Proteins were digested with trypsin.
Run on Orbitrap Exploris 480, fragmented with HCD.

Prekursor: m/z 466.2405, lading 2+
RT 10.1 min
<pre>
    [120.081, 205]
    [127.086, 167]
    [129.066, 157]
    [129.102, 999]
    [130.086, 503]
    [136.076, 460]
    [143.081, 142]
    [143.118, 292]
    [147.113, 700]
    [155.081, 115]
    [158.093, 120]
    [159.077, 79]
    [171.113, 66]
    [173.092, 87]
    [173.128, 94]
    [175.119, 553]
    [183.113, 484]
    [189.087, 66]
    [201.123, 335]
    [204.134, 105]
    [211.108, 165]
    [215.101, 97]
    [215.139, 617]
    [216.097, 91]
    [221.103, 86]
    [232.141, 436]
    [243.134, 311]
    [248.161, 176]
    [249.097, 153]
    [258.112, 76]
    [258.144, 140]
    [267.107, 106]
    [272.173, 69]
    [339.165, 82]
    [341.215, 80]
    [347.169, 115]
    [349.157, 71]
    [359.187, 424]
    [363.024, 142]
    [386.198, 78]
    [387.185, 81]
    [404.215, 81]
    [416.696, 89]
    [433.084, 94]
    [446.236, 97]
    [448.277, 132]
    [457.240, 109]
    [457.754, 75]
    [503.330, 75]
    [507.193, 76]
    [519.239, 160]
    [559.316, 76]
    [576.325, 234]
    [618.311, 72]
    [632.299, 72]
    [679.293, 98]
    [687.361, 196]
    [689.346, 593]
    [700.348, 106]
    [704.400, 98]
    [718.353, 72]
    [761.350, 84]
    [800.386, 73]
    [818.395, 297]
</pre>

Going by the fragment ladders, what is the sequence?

The 2+ precursor ion, m/z 466.2405, has neutral mass 930.466 Da.

The y series is read from the C-terminus and starts from water plus a proton (19.018):
y1 147.113: +128.095 = K
y3 404.215: +257.102 = possibly A + W, or E + Q (order not shown)
y4 519.239: +115.024 = D
y5 618.311: +99.072 = V
y6 689.346: +71.035 = A
y7 818.395: +129.049 = E
From the final y ion to the whole peptide (MH+): 113.08 = L/I

These steps get as far as LEAVD{257.102}K, leaving the gaps open. L is written for L/I.

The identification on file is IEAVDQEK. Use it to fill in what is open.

- QE: calculated 257.101, observed 257.102
The whole peptide comes to 930.466 Da, against 930.466 measured.

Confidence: confident
Ion assignments:
- 129.102: y1-H2O
- 147.113: y1
- 215.139: a2
- 689.346: y6
- 130.086: y1-NH3
- 243.134: b2
- 818.395: y7
- 519.239: y4
- 258.144: y2-H2O
- 457.240: precursor-H2O^2
- 404.215: y3
- 387.185: y3-NH3
- 800.386: y7-H2O
- 618.311: y5